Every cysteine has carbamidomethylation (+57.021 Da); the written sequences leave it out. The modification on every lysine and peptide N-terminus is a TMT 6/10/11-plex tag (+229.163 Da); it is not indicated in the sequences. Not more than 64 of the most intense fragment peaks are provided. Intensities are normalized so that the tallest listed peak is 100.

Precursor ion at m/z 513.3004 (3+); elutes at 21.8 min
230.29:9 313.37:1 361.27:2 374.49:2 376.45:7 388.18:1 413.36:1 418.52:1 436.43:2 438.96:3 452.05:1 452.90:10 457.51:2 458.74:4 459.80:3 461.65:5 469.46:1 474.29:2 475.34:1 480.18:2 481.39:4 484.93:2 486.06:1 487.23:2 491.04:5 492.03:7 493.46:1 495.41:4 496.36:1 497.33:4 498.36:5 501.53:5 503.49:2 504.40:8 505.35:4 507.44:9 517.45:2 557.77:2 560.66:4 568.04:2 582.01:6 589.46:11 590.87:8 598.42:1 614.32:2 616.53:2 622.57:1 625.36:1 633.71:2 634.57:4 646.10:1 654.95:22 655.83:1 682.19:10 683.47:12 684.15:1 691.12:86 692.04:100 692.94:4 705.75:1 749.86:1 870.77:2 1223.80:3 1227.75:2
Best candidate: MGKEEEK
Probability correct: 90%
Modifications: only the fixed ones | Monoisotopic mass: 1536.8790 Da | Mass error: +0.2 ppm | Protein match: Ryanodine receptor 2 (Ryr2, E9Q401) | Position in protein: 2133-2139 | Species: Mus musculus | Precursor neutral mass: 1536.879 Da | Residues whose order the peaks leave open: G2-E4
Fragment annotation:
230.29 9 ?
313.37 1 ?
361.27 2 ?
374.49 2 ?
376.45 7 y1
388.18 1 ?
413.36 1 ?
418.52 1 ?
436.43 2 ?
438.96 3 ?
452.05 1 ?
452.90 10 b4²⁺
457.51 2 ?
458.74 4 ?
459.80 3 ?
461.65 5 ?
469.46 1 ?
474.29 2 ?
475.34 1 ?
480.18 2 ?
481.39 4 ?
484.93 2 ?
486.06 1 ?
487.23 2 ?
491.04 5 ?
492.03 7 ?
493.46 1 ?
495.41 4 ?
496.36 1 ?
497.33 4 ?
498.36 5 ?
501.53 5 ?
503.49 2 ?
504.40 8 ?
505.35 4 ?
507.44 9 precursor-H2O³⁺
517.45 2 ?
557.77 2 ?
560.66 4 ?
568.04 2 ?
582.01 6 b6²⁺
589.46 11 y6²⁺
590.87 8 ?
598.42 1 ?
614.32 2 ?
616.53 2 ?
622.57 1 ?
625.36 1 ?
633.71 2 ?
634.57 4 y3
646.10 1 ?
654.95 22 ?
655.83 1 ?
682.19 10 ?
683.47 12 ?
684.15 1 ?
691.12 86 ?
692.04 100 ?
692.94 4 ?
705.75 1 ?
749.86 1 ?
870.77 2 ?
1223.80 3 ?
1227.75 2 ?

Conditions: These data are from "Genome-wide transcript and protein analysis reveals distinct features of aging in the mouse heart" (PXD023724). Organism(s): Mus musculus. The sample: strain: Diversity Outbred; material: heart; mixed in run: 10 mice of ages 6, 12 and 18 months, both sexes. The enzyme used for digestion was trypsin. Measured on Orbitrap Fusion (CID). Fragment tolerance: 0.5 m/z.